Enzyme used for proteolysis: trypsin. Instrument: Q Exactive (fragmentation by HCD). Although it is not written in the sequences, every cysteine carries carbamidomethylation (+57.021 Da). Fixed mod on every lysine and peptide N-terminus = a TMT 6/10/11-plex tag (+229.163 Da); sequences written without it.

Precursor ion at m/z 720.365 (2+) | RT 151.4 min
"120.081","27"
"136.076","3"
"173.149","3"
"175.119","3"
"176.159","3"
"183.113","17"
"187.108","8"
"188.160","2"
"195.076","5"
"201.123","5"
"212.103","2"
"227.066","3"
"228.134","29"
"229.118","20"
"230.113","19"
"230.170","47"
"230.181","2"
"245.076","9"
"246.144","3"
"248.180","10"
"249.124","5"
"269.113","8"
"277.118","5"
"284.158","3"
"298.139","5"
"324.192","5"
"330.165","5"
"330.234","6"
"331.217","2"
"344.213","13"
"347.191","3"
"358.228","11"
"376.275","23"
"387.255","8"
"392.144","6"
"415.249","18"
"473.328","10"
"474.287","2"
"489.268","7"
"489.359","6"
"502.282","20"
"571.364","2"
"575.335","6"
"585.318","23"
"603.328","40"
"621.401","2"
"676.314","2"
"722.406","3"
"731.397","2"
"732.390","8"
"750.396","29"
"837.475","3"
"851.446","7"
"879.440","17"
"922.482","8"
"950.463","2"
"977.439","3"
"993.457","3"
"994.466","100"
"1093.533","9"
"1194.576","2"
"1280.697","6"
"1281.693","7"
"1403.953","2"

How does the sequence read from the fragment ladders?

The 2+ precursor ion, m/z 720.365, has neutral mass 1438.715 Da.

b series (read from the N-terminus; start 1.007, a proton):
b1 344.213: +343.206 = N with the terminal +229.16
b2 415.249: +71.036 = A
b3 502.282: +87.033 = S
b4 603.328: +101.046 = T
b5 750.396: +147.068 = F
b6 879.440: +129.044 = E
b7 994.466: +115.026 = D
b8 1093.533: +99.067 = V
b9 1194.576: +101.043 = T
From the last b ion to the whole peptide (MH+ - H2O): 227.14 = tentatively A + R, or L/I + N, or Q + V, order unknown

Reading, N- to C-terminus: NASTFEDVT{227.14} (unresolved stretches are given as masses).

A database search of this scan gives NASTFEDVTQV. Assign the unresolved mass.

- QV: calculated 227.127, observed 227.14
The whole peptide comes to 1438.714 Da, against 1438.715 measured.

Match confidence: near certain, 99%
Fragment matches: b7 = 994.466, whole tag = 230.170, b4 = 603.328, y2-H2O = 228.134, b5 = 750.396, F immonium = 120.081, b4-H2O = 585.318, y2-NH3 = 229.118, b3 = 502.282, int. TQ = 230.113, b2 = 415.249, b6 = 879.440, int. VT-H2O = 183.113, b1 = 344.213, b8 = 1093.533, int. ED = 245.076, b5-H2O = 732.390, a2 = 387.255, a6 = 851.446, a4 = 575.335, int. FED = 392.144, y3-NH3 = 330.165, int. FE = 277.118, int. VT = 201.123, int. TF = 249.124, int. ED-H2O = 227.066, y2 = 246.144, b7-NH3 = 977.439, y3 = 347.191, a5 = 722.406, b9 = 1194.576, int. TQ-H2O = 212.103, a3 = 474.287